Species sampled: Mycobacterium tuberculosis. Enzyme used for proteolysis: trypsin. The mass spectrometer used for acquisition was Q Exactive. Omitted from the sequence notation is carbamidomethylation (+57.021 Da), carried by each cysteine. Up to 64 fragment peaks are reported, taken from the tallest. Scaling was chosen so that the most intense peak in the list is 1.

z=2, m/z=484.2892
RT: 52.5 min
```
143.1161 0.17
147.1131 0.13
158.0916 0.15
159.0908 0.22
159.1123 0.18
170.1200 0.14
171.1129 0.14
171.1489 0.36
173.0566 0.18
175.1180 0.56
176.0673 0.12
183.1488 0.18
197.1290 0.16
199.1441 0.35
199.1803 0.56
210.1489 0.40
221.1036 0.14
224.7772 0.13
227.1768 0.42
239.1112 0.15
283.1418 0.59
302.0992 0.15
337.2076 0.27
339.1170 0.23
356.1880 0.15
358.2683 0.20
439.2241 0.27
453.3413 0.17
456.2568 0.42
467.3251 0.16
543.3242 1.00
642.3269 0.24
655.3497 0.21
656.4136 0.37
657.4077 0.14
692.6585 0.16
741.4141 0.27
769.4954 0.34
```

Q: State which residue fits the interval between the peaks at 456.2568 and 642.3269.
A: Here the gap is 186.0701, a match for tryptophan (W) with its residue mass of 186.0793.

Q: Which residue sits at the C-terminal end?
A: Arginine, symbol R.

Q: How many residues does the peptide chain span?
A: The peptide has 8 residues.

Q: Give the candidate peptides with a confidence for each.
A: LIVWPPSR (prob. 0.95)

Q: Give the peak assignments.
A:
| m/z | ion |
|---|---|
| 158.0916 | y1-NH3 |
| 159.0908 | imm W |
| 175.1180 | y1 |
| 199.1803 | a2 |
| 227.1768 | b2 |
| 439.2241 | y4-NH3 |
| 456.2568 | y4 |
| 642.3269 | y5 |
| 741.4141 | y6 |

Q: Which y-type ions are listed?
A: y1, y4, y5 and y6.

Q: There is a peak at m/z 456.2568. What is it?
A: Peak m/z 456.2568 -> y4: the last 4 residues (PPSR), charge 1+.